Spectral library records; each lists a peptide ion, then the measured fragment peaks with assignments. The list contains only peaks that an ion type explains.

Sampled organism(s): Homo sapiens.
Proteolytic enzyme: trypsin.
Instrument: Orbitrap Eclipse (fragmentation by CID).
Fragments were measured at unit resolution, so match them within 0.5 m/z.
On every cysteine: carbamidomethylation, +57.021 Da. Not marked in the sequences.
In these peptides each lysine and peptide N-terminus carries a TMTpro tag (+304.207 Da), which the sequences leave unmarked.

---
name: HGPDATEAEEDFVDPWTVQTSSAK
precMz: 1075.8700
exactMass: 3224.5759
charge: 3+
masses: [451.36,522.34,609.40,671.40,696.43,697.43,711.43,728.90,762.58,797.49,798.47,802.58,852.00,900.55,908.60,909.61,925.53,926.52,1024.61,1025.52,1051.08,1101.70,1125.69,1126.71,1142.33,1151.30,1215.26,1265.82,1300.35,1309.34,1343.82,1352.92,1388.43,1408.76,1409.77,1456.68,1523.82,1524.82,1702.78,1703.79,1817.81,1818.78]
heights: [16.6,7.9,12.5,6.3,24.4,5.4,7.0,29.5,6.3,23.7,12.2,34.4,45.1,7.6,12.2,100.0,35.0,13.9,18.9,8.3,16.6,7.7,15.2,6.4,44.3,17.0,27.8,17.8,9.5,10.2,10.5,11.7,25.2,38.4,22.2,6.5,24.5,17.4,13.2,9.2,31.0,25.2]
ann: ["y1","y2","y3","b10^2","y4","y4 M+1","b4","b11^2","y11^2","y5","y5 M+1","b12^2","b13^2","b14-H2O^2","y6-NH3","b14^2","y6","y6 M+1","y7","y7 M+1","b16^2","b17^2","y8","y8 M+1","b18-H2O^2","b18^2","b19^2","b20^2","b21-H2O^2","b21^2","b22-H2O^2","b22^2","b23^2","y10","y10 M+1","b11","y11","y11 M+1","b13","b13 M+1","b14","b14 M+1"]
Certainty: very high, 99%